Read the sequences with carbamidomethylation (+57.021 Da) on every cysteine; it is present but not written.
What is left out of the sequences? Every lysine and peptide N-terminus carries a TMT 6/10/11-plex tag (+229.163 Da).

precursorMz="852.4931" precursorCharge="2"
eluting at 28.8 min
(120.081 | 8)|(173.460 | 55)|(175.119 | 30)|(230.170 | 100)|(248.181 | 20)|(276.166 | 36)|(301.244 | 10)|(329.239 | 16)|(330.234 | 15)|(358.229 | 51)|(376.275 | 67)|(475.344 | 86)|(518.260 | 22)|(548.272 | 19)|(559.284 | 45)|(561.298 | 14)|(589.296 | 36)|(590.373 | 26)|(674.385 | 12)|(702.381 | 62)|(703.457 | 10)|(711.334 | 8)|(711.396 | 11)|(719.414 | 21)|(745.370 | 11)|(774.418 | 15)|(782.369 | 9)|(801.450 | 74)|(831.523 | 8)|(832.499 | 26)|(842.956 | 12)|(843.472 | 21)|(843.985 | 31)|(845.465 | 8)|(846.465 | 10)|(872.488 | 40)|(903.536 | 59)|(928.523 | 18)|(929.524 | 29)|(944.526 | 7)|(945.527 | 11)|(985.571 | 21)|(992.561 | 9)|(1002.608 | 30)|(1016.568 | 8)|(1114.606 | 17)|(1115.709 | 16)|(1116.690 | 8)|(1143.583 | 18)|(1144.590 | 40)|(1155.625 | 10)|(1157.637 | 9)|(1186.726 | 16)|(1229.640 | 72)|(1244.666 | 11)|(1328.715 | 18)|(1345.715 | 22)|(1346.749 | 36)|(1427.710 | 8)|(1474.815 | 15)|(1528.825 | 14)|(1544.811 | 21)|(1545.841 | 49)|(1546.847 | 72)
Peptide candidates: {"QCALVALEDVK": "99%"}
Mods: only the fixed ones
Chemical formula: C69[13C]8H132N16[15N]2O22S
Share of listed intensity explained: 56%
Cleavages seen: 10 of 10
Protein: 6-phosphofructo-2-kinase/fructose-2,6-bisphosphatase 2 (PFKFB2, O60825)
Measured neutral mass: 1702.972 Da
Order not shown by the fragments: none
Fragment assignments: 376.275 is y1, 475.344 is y2, 590.373 is y3, 719.414 is y4, 832.499 is y5, 903.536 is y6, 1002.608 is y7, 1186.726 is y9, 1346.749 is y10, 358.229 is b1, 518.260 is b2, 589.296 is b3, 702.381 is b4, 801.450 is b5, 872.488 is b6, 985.571 is b7, 1114.606 is b8, 1229.640 is b9, 1328.715 is b10, 330.234 is a1, 561.298 is a3, 674.385 is a4, 843.985 is precursor-NH3++, 230.170 is intact tag

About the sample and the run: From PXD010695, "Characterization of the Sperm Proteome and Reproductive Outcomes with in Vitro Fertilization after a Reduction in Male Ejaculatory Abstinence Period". Sample origin: Homo sapiens. Conditions of this sample: material: sperm from semen; clinical group: normal. Digested with trypsin. MS/MS on Orbitrap Fusion, fragmentation by HCD.